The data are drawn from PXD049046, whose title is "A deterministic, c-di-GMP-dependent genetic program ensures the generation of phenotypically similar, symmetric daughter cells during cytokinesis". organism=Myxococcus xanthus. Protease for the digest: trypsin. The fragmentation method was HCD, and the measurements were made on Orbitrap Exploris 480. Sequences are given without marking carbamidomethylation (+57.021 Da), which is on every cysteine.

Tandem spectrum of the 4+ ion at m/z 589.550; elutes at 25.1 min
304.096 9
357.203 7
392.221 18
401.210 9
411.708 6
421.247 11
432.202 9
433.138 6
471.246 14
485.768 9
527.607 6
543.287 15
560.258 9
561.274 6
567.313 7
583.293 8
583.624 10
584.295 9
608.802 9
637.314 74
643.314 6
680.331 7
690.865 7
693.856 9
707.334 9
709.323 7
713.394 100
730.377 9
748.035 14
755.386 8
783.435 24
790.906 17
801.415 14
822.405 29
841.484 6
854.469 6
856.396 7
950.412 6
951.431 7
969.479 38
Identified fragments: 713.394 is y7, 357.203 is y7^2, 841.484 is y8, 421.247 is y8^2, 485.768 is y9^2, 543.287 is y10^2, 608.802 is y11^2, 637.314 is y12^2, 693.856 is y13^2, 643.314 is y18^3, 748.035 is y21^3, 822.405 is b8, 411.708 is b8^2, 969.479 is b9, 304.096 is int(GMD), 433.138 is int(GMDE)
Top hit: ISVQHAADFIGMDEKPGEALAR
Est. probability: 0.90
Mods: none; Formula: C102H163N29O33S; Calculated mass: 2354.1689 Da; Backbone bonds with an ion: 10 of 21; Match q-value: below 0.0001; Source protein: Phosphate acyltransferase (plsX, A0A4Y6CLB4); Residues: 64-85; Neutral mass: 2354.171 Da; Residues the ladder does not order: S2-Q4, H5-D8, P16-R22